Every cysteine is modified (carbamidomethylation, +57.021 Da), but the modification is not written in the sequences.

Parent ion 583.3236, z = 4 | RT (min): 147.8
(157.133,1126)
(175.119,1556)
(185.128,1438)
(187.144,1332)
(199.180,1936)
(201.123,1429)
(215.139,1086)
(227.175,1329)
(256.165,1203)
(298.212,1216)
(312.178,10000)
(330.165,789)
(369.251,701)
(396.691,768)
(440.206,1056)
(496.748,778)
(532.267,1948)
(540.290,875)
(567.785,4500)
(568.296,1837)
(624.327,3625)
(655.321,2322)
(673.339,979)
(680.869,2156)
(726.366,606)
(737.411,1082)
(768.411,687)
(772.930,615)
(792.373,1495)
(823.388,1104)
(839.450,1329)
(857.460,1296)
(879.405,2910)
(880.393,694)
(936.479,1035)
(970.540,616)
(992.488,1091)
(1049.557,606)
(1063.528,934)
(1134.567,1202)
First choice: LTDLETLALLIAALSHDLDHR 0.99
Mods: none; Elemental formula: C103H172N28O33; Monoisotopic mass: 2329.2642 Da; Explained intensity: 91%; From protein: cGMP-specific 3',5'-cyclic phosphodiesterase (Pde5a, Q8CG03); Residues: 628-648; Species: Mus musculus; Measured neutral mass: 2329.265 Da; Residues whose order the peaks leave open: L1-T2, L4-T6, L18-D19
Annotation: 157.133 is internal LA-CO; 175.119 is y1; 185.128 is internal LA; 187.144 is a2; 199.180 is internal LL-CO; 201.123 is internal LS; 215.139 is b2; 227.175 is internal LL; 256.165 is internal IAA; 298.212 is internal LAL; 312.178 is y2; 330.165 is b3; 369.251 is internal LIAA; 396.691 is y6++; 440.206 is y7++; 496.748 is y8++; 532.267 is y9++; 540.290 is y4; 567.785 is y10++; 624.327 is y11++; 655.321 is y5; 673.339 is b6; 680.869 is y12++; 737.411 is y13++; 768.411 is b7-H2O; 772.930 is y14++; 792.373 is y6; 839.450 is b8-H2O; 857.460 is b8; 879.405 is y7; 970.540 is b9; 992.488 is y8; 1063.528 is y9; 1134.567 is y10

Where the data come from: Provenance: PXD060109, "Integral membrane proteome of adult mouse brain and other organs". The sample under study is from Mus musculus. Protease used: trypsin.